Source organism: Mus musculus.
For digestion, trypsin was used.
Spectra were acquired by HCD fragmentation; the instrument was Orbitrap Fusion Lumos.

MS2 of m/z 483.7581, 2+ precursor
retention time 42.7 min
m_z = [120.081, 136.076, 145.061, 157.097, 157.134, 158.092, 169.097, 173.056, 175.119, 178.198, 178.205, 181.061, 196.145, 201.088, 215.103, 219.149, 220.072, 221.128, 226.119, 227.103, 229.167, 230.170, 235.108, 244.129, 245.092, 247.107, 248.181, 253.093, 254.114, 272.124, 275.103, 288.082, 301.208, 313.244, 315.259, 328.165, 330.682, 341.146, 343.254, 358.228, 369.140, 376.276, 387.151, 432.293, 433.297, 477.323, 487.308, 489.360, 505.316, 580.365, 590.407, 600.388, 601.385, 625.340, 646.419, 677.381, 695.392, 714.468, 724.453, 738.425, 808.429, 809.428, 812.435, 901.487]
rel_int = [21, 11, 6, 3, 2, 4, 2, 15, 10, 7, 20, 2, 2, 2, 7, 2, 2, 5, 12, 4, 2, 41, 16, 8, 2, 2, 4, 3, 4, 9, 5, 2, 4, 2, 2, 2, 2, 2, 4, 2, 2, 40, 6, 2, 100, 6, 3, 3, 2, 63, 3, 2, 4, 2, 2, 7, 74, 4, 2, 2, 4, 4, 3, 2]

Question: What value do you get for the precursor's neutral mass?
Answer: The value is 965.502 Da, the product of (m/z − 1.00728) and 2.

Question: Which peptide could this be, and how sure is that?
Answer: {"DGVDFGK(tmt)": "95%"}

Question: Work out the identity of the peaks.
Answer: 376.276 [y1], 433.297 [y2], 580.365 [y3], 695.392 [y4], 173.056 [b2], 272.124 [b3], 387.151 [b4], 677.381 [y4-H2O], 254.114 [b3-H2O], 369.140 [b4-H2O], 145.061 [a2], 244.129 [a3], 157.097 [internal-GV], 215.103 [internal-VD], 120.081 [immonium F], 230.170 [cleaved tag]

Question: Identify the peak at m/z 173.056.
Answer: The m/z 173.056 peak is b2, meaning the first 2 residues (DG), charge 1+.

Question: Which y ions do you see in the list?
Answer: y1, y2, y3 and y4.

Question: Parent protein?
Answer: Fructose-bisphosphate aldolase B (Aldob, Q91Y97), residues 141 to 147.